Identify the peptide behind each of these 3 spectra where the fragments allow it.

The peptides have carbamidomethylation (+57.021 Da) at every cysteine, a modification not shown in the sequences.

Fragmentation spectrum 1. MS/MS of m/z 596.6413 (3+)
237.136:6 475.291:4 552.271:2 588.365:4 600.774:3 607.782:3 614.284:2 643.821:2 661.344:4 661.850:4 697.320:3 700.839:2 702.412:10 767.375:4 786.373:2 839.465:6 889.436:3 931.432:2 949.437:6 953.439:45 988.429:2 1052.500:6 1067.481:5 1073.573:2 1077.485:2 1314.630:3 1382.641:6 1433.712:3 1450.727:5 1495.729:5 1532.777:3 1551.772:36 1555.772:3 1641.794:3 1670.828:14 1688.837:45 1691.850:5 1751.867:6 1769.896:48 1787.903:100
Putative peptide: VHTEFTAYHNISLQK, weak; alternatively VHTEFTAYHNLSLQK, weak
What each peak is (best match):
237.136 6 b2
475.291 4 y4
552.271 2 n/a
588.365 4 y5
600.774 3 b10^2
607.782 3 n/a
614.284 2 b5
643.821 2 n/a
661.344 4 y11^2
661.850 4 y11^2 13C
697.320 3 b6-H2O
700.839 2 b12^2
702.412 10 y6
767.375 4 y13-H2O^2
786.373 2 b7
839.465 6 y7
889.436 3 n/a
931.432 2 b8-H2O
949.437 6 b8
953.439 45 n/a
988.429 2 n/a
1052.500 6 n/a
1067.481 5 n/a
1073.573 2 y9
1077.485 2 n/a
1314.630 3 n/a
1382.641 6 b12-H2O
1433.712 3 y12-NH3
1450.727 5 y12
1495.729 5 b13-H2O
1532.777 3 n/a
1551.772 36 y13
1555.772 3 n/a
1641.794 3 b14
1670.828 14 y14-H2O
1688.837 45 y14
1691.850 5 n/a
1751.867 6 n/a
1769.896 48 n/a
1787.903 100 p

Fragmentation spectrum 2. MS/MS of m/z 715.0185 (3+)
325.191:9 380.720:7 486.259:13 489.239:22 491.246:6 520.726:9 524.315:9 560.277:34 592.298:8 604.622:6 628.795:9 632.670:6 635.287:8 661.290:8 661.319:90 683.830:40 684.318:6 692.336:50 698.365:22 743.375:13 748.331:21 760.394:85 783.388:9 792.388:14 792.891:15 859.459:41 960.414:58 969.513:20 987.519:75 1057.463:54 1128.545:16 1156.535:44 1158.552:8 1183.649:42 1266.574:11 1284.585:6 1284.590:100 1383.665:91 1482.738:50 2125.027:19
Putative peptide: RNEFNSPDPVQVVTAEQGR, very strong
What each peak is:
325.191 9 n/a
380.720 7 n/a
486.259 13 n/a
489.239 22 y4
491.246 6 n/a
520.726 9 b9-NH3^2
524.315 9 n/a
560.277 34 y5
592.298 8 n/a
604.622 6 n/a
628.795 9 n/a
632.670 6 n/a
635.287 8 n/a
661.290 8 n/a
661.319 90 y6
683.830 40 b12-NH3^2
684.318 6 n/a
692.336 50 b12^2
698.365 22 y13^2
743.375 13 y7-NH3
748.331 21 b6
760.394 85 y7
783.388 9 b14-H2O^2
792.388 14 b14^2
792.891 15 b14^2 13C
859.459 41 y8
960.414 58 b8
969.513 20 y9-H2O
987.519 75 y9
1057.463 54 b9
1128.545 16 a10
1156.535 44 b10
1158.552 8 n/a
1183.649 42 y11
1266.574 11 b11-H2O
1284.585 6 n/a
1284.590 100 b11
1383.665 91 b12
1482.738 50 b13
2125.027 19 n/a

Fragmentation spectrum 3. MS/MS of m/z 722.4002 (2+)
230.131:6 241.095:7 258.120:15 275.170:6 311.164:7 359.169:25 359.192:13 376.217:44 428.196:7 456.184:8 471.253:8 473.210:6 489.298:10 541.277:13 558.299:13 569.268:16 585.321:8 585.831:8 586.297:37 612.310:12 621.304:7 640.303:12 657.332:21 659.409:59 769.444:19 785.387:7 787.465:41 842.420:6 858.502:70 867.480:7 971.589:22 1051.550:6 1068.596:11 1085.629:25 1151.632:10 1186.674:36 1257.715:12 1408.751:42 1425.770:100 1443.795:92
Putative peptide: WATNLAQGLITQK, very strong
What each peak is:
230.131 6 a2
241.095 7 n/a
258.120 15 b2
275.170 6 y2
311.164 7 n/a
359.169 25 b3
359.192 13 y3-NH3
376.217 44 y3
428.196 7 n/a
456.184 8 b4-NH3
471.253 8 n/a
473.210 6 b4
489.298 10 y4
541.277 13 n/a
558.299 13 a5
569.268 16 b5-NH3
585.321 8 y11-NH3^2
585.831 8 n/a
586.297 37 b5
612.310 12 n/a
621.304 7 n/a
640.303 12 b6-NH3
657.332 21 b6
659.409 59 y6
769.444 19 y7-H2O
785.387 7 b7
787.465 41 y7
842.420 6 b8
858.502 70 y8
867.480 7 n/a
971.589 22 y9
1051.550 6 b10-NH3
1068.596 11 b10
1085.629 25 y10
1151.632 10 b11-H2O
1186.674 36 y11
1257.715 12 y12
1408.751 42 n/a
1425.770 100 n/a
1443.795 92 p

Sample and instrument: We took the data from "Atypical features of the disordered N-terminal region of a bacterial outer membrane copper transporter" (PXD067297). In terms of species, the sample is from Caulobacter vibrioides NA1000. Proteolysis was carried out with trypsin. MS instrument: timsTOF Pro.